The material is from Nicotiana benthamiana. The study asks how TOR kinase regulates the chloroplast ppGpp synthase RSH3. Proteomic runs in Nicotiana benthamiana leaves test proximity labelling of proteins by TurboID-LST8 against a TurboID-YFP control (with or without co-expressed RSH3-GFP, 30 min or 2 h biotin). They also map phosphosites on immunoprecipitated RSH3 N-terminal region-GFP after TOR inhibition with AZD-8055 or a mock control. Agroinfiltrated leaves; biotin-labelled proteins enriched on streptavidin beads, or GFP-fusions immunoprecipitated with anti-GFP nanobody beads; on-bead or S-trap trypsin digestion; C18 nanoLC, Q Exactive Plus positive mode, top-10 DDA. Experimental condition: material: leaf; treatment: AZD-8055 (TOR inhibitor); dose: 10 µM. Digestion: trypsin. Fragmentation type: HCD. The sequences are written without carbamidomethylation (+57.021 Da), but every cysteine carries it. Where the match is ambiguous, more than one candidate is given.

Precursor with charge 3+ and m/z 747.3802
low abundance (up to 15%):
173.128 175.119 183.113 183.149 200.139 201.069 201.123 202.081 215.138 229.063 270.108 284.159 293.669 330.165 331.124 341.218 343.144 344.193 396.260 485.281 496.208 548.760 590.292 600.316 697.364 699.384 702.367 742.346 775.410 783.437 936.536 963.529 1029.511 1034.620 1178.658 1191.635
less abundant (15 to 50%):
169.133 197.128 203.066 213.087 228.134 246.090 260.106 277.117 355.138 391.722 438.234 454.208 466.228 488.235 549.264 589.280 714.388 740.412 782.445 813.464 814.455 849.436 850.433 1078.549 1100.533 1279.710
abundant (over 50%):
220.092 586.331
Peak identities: 220.092 (y2), 203.066 (y2-NH3), 740.412 (b7), 246.090 (b2), 1279.710 (b12), 466.228 (int(PDGPV)), 202.081 (y2-H2O), 1178.658 (b11), 229.063 (b2-NH3), 331.124 (y3-H2O), 270.108 (int(PDG)), 936.536 (b9), 496.208 (y4), 396.260 (int(PIGK)), 343.144 (b3)
Likeliest peptide: MNPIGKVPVLETPDGPVFESN
Conf.: 90%
Chemical formula: C100H158N24O32S; Calculated monoisotopic mass: 2239.1195 Da; Error: -0.3 ppm; Explained intensity: 24%; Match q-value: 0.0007; Measured neutral mass: 2239.119 Da